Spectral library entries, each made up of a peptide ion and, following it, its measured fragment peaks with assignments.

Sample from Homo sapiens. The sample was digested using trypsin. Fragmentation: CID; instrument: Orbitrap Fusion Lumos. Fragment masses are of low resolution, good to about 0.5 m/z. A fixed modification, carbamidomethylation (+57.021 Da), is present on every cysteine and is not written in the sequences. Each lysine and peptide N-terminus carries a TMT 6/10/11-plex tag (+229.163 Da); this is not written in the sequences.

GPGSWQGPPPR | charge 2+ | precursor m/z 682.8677
'230.16','22.8'
'259.25','7.0' a1
'287.16','26.0' b1
'309.25','11.4'
'352.26','19.6' y3-NH3
'376.39','8.9'
'406.30','6.7'
'441.25','11.2' b3
'449.31','15.6' y4-NH3
'450.26','12.0'
'466.33','37.2' y4
'489.75','10.8'
'498.67','5.9'
'500.38','10.0' a4
'506.30','16.1' y5-NH3
'523.32','33.5' y5
'528.33','19.7' b4
'539.78','7.3' y10(2+)
'544.44','12.0'
'545.38','9.1'
'547.45','6.9'
'630.40','14.1'
'633.34','12.7'
'634.31','8.5'
'644.01','9.3'
'646.90','20.6'
'651.09','42.6'
'652.00','11.7'
'652.85','5.7'
'656.26','9.9'
'658.86','9.3'
'659.94','10.4'
'661.08','16.0'
'661.89','17.7'
'664.91','15.5'
'666.56','6.3'
'667.98','18.3'
'674.10','58.8' precursor-H2O(2+)
'686.44','7.0' a5
'696.43','9.3' b5-H2O
'714.47','21.5' b5
'751.40','7.9'
'752.20','17.1'
'759.50','6.0'
'814.48','7.5' a6
'837.52','21.3' y7
'842.54','66.1' b6
'881.59','7.6' b7-H2O
'899.56','100.0' b7
'900.57','5.8' b7 isotope
'924.51','12.3' y8
'945.17','22.5'
'946.21','13.8'
'981.55','6.2' y9
'996.57','13.4' b8
'1078.64','72.5' y10
'1135.62','40.6'
'1136.56','6.0'
'1189.62','8.1'
'1206.68','71.2'
'1207.69','72.2'
'1208.67','43.6'
'1209.72','54.0'
'1210.69','45.1'
Estimated confidence: near certain, 99%

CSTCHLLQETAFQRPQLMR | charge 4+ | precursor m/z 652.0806
'376.27','2.0'
'392.73','8.1'
'416.18','1.6'
'424.28','20.1'
'429.12','2.1'
'438.26','50.3' b5(2+)
'473.13','2.1'
'480.78','11.9'
'485.63','1.4'
'494.86','35.7' b6(2+)
'537.30','2.7'
'538.35','2.8'
'551.36','18.4' b7(2+)
'559.90','3.8'
'573.89','4.3' y9(2+)
'578.31','3.9' b3
'595.28','2.2'
'601.30','1.7'
'615.49','12.4' b8(2+) or y10-H2O(2+)
'623.51','6.5'
'624.36','21.1' y10(2+)
'625.12','5.0'
'627.33','1.7'
'629.54','4.3'
'630.63','2.4'
'631.79','3.4'
'634.24','3.3'
'635.76','1.9'
'636.69','3.5'
'640.97','3.0'
'641.94','1.4'
'643.32','7.1'
'644.43','3.2'
'671.02','1.6'
'677.17','1.9'
'679.81','10.0' b9(2+)
'680.51','2.2'
'688.92','19.7' y11(2+)
'689.71','2.3'
'710.37','2.3'
'721.38','3.9'
'730.27','2.4'
'735.61','1.5'
'738.40','23.4' b4
'739.46','3.4' b4 isotope
'744.22','9.8' y12-H2O(2+)
'744.96','2.6'
'753.06','63.7' y12(2+)
'756.95','1.7'
'767.18','2.9'
'767.98','1.6'
'791.94','3.2'
'800.77','4.7'
'809.66','100.0' y13(2+)
'810.99','4.3'
'816.37','2.1'
'817.12','2.6'
'839.58','1.4'
'857.60','2.4'
'866.14','35.2' y14(2+)
'875.47','8.9' b5
'913.57','1.7'
'934.71','4.0' y15(2+)
'988.57','1.9'
Estimated confidence: near certain, 99%

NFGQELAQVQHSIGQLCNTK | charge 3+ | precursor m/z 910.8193
'376.33','21.7' y1
'459.96','29.3' b6(2+)
'495.55','21.1'
'591.44','19.9' y3
'676.47','17.4' b4
'685.08','18.8'
'686.12','17.1'
'694.22','45.5' y10(2+)
'719.64','22.7'
'727.77','17.1'
'742.02','61.1'
'750.22','19.6'
'751.48','56.1' y4
'752.54','26.0' y4 isotope
'776.25','47.6'
'777.00','32.7'
'784.91','23.5' b12(2+)
'785.71','100.0'
'805.49','44.4' b5
'806.52','24.2' b5 isotope
'832.78','72.9'
'833.57','51.1'
'841.96','26.0'
'842.59','20.6'
'864.63','31.0' y5
'865.57','35.1'
'870.14','27.6' b14(2+)
'870.97','28.0'
'879.39','25.7'
'885.72','18.8'
'891.51','29.3'
'899.81','49.4'
'918.59','16.9' b6
'934.33','29.0' b15(2+)
'935.10','29.7'
'989.65','27.3' b7
'990.82','40.7' b16(2+)
'991.66','43.1'
'992.63','19.1' y6
'1049.68','80.4' y7
'1050.67','85.9'
'1051.62','52.6'
'1071.29','19.2'
'1117.69','30.6' b8
'1118.72','32.9'
'1119.70','17.1'
'1128.39','19.7'
'1162.78','33.3' y8
'1163.78','48.1'
'1164.75','19.8'
'1194.98','18.2'
'1216.76','28.2' b9
'1217.77','34.2'
'1249.75','42.1' y9
'1250.77','63.8'
'1251.90','41.3'
'1265.81','19.4'
'1288.46','35.4'
'1289.44','18.7'
'1344.81','35.4' b10
'1345.80','50.7'
'1346.82','31.5'
'1387.88','24.4'
'1388.82','16.8'
Estimated confidence: near certain, 99%

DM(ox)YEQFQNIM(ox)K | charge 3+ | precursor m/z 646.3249
'230.26','5.0'
'318.76','4.0' y3(2+)
'343.33','7.5'
'375.57','5.3'
'376.30','15.4' y1
'377.29','3.2' y1 isotope
'431.03','4.0'
'439.81','4.4' y5(2+)
'442.41','7.4'
'456.79','3.7' b5(2+)
'459.42','3.6'
'504.62','3.4'
'513.37','4.3' y6(2+)
'515.21','3.7'
'523.36','69.7' y2
'524.47','4.0' y2 isotope
'530.29','21.1' b6(2+)
'577.29','2.8' y7(2+)
'585.37','3.8' b7-H2O(2+)
'587.31','3.5'
'591.44','8.0'
'594.07','21.5'
'610.53','5.9'
'614.46','12.1'
'615.49','8.5'
'616.43','4.1'
'618.23','6.7'
'619.33','14.1' y3-NH3
'622.32','6.6'
'623.41','31.6'
'624.45','6.0'
'625.16','23.9'
'626.22','3.0'
'628.43','12.1'
'629.24','3.9'
'630.22','7.0'
'631.23','7.4'
'634.52','18.0'
'635.21','9.8'
'636.36','13.2' y3
'637.49','21.4'
'651.35','6.0' b8(2+)
'693.93','3.3'
'699.08','6.5'
'707.94','100.0' b9(2+)
'708.92','3.6'
'733.43','4.6' y4-NH3
'741.29','3.7'
'750.56','15.8' y4
'752.92','2.9'
'772.89','5.6'
'781.50','11.9' b10(2+)
'784.52','6.1' b4
'799.39','2.9'
'878.62','3.3' y5
'881.74','3.2'
'912.47','15.1' b5
'916.44','3.2'
'1059.54','7.2' b6
'1133.72','3.8'
'1134.58','3.7'
'1135.81','2.9'
'1187.61','5.7' b7
'1301.66','3.5' b8
Estimated confidence: near certain, 99%

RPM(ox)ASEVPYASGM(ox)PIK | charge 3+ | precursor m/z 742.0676
'293.76','2.9' y3(2+)
'367.26','1.9'
'376.27','8.5' y1
'447.41','1.8'
'459.30','4.0' b6(2+)
'489.43','2.4' y2
'508.91','6.8' b7(2+)
'557.39','2.8' b8(2+)
'572.95','2.7'
'586.44','44.3' y3
'587.37','2.2' y3 isotope
'596.14','1.7'
'604.90','11.0' y9(2+)
'617.48','3.3'
'624.22','1.8'
'625.09','1.5'
'631.04','4.8'
'638.89','5.0' b9(2+)
'641.62','2.7'
'642.45','3.1'
'650.61','3.4'
'654.50','1.5'
'669.74','2.3'
'674.41','12.3' b10(2+)
'675.61','2.0'
'686.02','1.9'
'699.48','14.1'
'705.42','1.9'
'709.18','5.9'
'710.29','1.5'
'714.72','9.1'
'717.94','10.7' b11(2+)
'720.85','100.0'
'722.20','1.8'
'725.86','1.4'
'726.61','2.0'
'729.44','2.4'
'730.26','7.5'
'731.28','1.7'
'733.47','2.8' y4
'746.35','3.3' b12(2+)
'764.34','1.5'
'773.92','2.6'
'787.99','16.3'
'790.57','5.5' y5
'795.35','4.4'
'813.63','3.2'
'820.05','39.6' b13(2+)
'832.82','2.2'
'877.61','6.4' y6
'884.51','1.6'
'889.45','1.6'
'917.55','1.8'
'924.64','7.2'
'925.44','5.1'
'945.54','1.7'
'946.66','1.9'
'948.57','2.6' y7
'952.64','2.2'
'1016.59','14.0' b7
'1017.64','1.5' b7 isotope
'1208.75','3.4' y9
'1347.79','3.1' b10
'1491.80','1.4' b12
Estimated confidence: near certain, 99%